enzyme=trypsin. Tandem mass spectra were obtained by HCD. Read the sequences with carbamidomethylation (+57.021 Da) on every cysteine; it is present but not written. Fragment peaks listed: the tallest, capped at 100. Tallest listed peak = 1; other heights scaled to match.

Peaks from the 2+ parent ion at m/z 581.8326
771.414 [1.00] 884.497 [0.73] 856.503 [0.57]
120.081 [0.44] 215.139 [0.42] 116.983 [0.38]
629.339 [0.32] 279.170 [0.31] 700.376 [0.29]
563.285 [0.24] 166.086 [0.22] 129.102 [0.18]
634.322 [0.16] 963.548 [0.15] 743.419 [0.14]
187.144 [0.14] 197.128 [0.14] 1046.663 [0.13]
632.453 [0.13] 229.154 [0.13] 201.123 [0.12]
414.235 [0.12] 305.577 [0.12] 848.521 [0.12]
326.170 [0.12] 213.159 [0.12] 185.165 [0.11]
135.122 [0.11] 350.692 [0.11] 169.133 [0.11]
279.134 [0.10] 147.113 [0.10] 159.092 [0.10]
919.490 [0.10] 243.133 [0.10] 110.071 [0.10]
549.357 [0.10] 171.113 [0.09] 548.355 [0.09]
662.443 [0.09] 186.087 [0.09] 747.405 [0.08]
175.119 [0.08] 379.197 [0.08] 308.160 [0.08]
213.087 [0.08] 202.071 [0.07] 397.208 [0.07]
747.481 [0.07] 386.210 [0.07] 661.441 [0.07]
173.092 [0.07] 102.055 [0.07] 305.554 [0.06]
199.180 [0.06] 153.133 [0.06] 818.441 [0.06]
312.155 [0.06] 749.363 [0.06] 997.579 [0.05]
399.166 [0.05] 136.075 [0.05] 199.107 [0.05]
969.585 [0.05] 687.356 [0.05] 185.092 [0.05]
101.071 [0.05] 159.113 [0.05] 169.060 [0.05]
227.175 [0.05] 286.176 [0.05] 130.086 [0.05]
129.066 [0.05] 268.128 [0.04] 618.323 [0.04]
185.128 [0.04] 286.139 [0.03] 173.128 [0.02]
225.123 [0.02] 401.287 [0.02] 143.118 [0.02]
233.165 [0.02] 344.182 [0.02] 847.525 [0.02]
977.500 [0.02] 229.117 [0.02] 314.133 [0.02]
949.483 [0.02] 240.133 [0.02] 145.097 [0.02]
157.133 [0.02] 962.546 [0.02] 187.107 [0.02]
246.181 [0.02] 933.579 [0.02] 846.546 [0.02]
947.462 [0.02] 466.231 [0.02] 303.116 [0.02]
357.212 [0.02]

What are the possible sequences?
RFPLDAAIIF
Confidence in the match: fairly high

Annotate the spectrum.
Imm-F: 120.081
y1: 166.086
y2: 279.170
internal PLD: 326.170
b6++: 350.692
b7++: 386.210
internal PLDA: 397.208
b5: 629.339
b6: 700.376
a7: 743.419
b7: 771.414
a8: 856.503
b8: 884.497
a9: 969.585
b9: 997.579

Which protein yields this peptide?
Uroporphyrinogen decarboxylase (Urod, P70697), residues 75 to 84.